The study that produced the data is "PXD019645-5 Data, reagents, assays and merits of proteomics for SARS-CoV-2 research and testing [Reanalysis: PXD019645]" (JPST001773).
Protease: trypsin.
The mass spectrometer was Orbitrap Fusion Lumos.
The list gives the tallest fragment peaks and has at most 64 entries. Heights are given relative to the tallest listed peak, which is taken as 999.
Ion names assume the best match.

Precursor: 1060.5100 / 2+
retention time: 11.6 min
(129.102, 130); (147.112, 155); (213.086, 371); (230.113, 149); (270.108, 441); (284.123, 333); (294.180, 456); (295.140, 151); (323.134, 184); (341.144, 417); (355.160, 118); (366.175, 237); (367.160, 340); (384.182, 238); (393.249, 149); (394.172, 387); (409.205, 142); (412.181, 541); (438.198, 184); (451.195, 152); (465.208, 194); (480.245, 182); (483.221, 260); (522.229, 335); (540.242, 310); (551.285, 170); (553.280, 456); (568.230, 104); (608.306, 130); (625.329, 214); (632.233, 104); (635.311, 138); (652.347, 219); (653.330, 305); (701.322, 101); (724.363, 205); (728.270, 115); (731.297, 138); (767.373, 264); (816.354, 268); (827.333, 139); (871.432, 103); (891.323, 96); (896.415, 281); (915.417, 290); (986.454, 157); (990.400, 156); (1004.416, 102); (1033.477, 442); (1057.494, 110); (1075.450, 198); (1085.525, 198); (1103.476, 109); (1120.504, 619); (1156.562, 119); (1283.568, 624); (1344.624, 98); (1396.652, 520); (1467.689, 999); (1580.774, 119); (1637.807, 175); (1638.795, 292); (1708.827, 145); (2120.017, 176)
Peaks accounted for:
129.10,y1-H2O
147.11,y1
213.09,int. PD
270.11,int. GPD
284.12,int. PDA
294.18,y2
323.13,b4-H2O
341.14,b4
355.16,int. PDAA
393.25,y3
394.17,b5-H2O
412.18,b5
465.21,b6-H2O
483.22,b6
522.23,b7-H2O
540.24,b7
553.28,y4
625.33,a8
635.31,b8-H2O
652.35,y5
653.33,b8
724.36,b9
767.37,y6
896.42,y7
1033.48,y8
1103.48,y9-NH3
1120.50,y9
1283.57,y10
1396.65,y11
1467.69,y12
1580.77,y13
1637.81,y14
1708.83,y15
2120.02,precursor
Assignment: AGPDAAGIALYSHEDVC[Carbamidomethyl]VFK
Certainty: confident
Mods: carbamidomethylation on C17 | Chemical formula: C94H142N24O30S | Monoisotopic mass: 2119.0044 Da | Error: +0.5 ppm | Share of listed intensity explained: 69% | Bonds covered: 16 of 19 | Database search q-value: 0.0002